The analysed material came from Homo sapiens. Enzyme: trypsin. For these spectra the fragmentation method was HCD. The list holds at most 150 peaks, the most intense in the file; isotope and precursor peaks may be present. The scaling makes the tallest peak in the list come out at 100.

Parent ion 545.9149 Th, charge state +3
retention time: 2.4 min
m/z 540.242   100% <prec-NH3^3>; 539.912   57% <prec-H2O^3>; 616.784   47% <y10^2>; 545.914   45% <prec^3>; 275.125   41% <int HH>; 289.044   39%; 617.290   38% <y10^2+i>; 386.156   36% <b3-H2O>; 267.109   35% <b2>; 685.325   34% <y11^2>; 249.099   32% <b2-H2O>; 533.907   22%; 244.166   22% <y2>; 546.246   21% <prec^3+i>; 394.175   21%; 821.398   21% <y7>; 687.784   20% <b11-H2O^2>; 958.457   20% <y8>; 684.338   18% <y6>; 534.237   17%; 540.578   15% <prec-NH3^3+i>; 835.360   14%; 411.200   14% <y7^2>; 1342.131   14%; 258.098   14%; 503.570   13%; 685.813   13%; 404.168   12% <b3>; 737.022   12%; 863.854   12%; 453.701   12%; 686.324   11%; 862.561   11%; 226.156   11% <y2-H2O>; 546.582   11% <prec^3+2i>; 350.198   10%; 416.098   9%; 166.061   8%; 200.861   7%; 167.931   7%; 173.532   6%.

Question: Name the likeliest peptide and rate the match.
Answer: EHHHHHHHSESPK (confidence 99%)

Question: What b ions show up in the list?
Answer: b2 and b3.

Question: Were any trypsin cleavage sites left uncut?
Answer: No.